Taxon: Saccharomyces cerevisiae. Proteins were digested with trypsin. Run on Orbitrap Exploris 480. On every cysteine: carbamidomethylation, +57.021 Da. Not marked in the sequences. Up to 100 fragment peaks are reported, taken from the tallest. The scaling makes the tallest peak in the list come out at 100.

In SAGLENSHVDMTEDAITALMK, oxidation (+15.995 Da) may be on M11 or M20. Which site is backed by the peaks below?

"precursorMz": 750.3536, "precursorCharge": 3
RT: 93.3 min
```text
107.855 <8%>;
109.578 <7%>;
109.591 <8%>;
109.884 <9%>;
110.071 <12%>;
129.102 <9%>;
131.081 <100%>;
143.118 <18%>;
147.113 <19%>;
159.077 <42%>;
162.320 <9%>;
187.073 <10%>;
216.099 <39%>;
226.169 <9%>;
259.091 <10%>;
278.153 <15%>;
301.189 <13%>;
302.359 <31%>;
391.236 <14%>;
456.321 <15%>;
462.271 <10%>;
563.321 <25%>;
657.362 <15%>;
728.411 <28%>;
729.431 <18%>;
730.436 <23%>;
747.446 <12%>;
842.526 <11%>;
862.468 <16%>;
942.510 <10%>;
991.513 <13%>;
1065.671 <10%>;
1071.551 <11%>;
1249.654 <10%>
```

The modification resides on M11; written in full, SAGLENSHVDM[Oxidation]TEDAITALMK. Supporting ion data: y2 at 278.153, y5 at 563.321 and y8 at 862.468. Fit: M11, not M20.

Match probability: 0.99
Ions assigned:
147.113: y1 +K
278.153: y2 +M
391.236: y3 +L
462.271: y4 +A
563.321: y5 +T
747.446: y7 +AI
862.468: y8 +D
991.513: y9 +E
159.077: b2 +SA
216.099: b3 +G
129.102: y1-H2O
729.431: y7-H2O
131.081: a2
187.073: int. DA
110.071: imm(H)